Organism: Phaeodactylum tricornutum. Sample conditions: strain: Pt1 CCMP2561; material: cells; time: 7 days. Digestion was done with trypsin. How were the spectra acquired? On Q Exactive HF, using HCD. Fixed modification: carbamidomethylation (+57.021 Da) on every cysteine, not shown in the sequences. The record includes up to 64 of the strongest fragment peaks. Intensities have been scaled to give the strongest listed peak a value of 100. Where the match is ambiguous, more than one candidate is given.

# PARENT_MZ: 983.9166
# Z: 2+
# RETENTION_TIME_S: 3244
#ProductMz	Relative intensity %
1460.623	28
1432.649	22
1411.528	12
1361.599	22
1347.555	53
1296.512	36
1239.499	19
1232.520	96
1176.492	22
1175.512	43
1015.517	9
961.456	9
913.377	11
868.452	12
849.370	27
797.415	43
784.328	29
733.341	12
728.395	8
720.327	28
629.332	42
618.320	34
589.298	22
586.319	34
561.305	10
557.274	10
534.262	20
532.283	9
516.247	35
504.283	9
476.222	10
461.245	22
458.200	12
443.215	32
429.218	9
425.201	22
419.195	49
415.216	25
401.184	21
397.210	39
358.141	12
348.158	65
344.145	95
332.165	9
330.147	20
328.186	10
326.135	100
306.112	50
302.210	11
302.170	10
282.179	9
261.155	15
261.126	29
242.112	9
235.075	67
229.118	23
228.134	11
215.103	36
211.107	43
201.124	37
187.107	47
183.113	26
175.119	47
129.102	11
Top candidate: EVDVLDGPNDEGEM[Oxidation]FER
Assignment confidence: near certain
Could also be: nothing close
Calculated mass: 1965.8262 Da | Error: -3.8 ppm | Matched intensity: 40% | Cleavages seen: 9 of 16 | Taxon: Phaeodactylum tricornutum | Residues whose order the peaks leave open: E1-V2, P8-D10, G12-E16
Peak labels:
  175.119 y1
  201.124 a2
  211.107 b2-H2O
  229.118 b2
  326.135 b3-H2O
  328.186 int DVL
  344.145 b3
  415.216 a4
  425.201 b4-H2O
  443.215 b4
  720.327 y6-CH4SO
  784.328 y6
  849.370 y7-CH4SO
  913.377 y7
  1232.520 y11-CH4SO
  1239.499 y10
  1296.512 y11
  1411.528 y12
  1460.623 y13-CH4SO